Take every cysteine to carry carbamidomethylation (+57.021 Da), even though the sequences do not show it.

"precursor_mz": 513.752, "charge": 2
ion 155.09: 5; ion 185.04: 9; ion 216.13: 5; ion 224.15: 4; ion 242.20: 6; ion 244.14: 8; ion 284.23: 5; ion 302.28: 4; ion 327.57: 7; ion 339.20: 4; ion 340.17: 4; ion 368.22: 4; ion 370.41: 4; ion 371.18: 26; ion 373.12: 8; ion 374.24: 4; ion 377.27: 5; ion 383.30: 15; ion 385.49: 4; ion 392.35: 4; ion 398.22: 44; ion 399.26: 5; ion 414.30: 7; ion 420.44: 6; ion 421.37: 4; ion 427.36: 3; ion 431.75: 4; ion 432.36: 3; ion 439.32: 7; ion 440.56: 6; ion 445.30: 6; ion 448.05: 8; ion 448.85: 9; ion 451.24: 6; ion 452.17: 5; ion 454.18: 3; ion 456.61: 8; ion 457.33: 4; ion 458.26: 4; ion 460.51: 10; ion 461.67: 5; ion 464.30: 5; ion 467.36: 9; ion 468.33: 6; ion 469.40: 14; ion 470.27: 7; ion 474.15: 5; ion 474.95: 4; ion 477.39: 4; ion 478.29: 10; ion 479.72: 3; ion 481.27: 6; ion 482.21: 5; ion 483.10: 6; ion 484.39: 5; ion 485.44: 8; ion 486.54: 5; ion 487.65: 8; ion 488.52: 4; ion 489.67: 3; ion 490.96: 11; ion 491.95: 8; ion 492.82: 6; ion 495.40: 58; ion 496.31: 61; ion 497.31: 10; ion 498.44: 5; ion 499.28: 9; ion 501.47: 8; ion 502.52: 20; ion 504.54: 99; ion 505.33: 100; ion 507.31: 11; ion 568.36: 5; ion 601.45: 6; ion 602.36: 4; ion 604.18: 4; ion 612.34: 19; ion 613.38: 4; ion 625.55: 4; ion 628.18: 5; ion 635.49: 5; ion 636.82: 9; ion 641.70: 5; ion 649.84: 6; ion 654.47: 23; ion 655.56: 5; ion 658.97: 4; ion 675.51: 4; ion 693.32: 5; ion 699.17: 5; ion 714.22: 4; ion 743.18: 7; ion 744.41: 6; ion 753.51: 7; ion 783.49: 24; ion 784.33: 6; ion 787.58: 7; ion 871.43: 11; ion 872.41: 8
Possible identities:
- NEEFK(+8.01)GER(+10.01) (98%)
Modified residues: a heavy SILAC label on K5 and a heavy SILAC label on R8; Elemental formula: C30[13C]12H65N7[15N]6O16; Share of listed intensity explained: 22%; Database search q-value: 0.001; Residues whose order the peaks leave open: N1-E2, G6-E7
Assigned peaks: 185.04 = y1; 216.13 = a2; 244.14 = b2; 371.18 = y3; 373.12 = b3; 504.54 = prec-H2O++; 507.31 = y4; 654.47 = y5; 655.56 = y5 isotope; 783.49 = y6; 784.33 = y6 isotope

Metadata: The sample originates from Staphylococcus aureus subsp. aureus str. Newman. Digestion of the proteins employed trypsin. Spectra were acquired by CID fragmentation. MS2 resolution: low (0.5 m/z tolerance).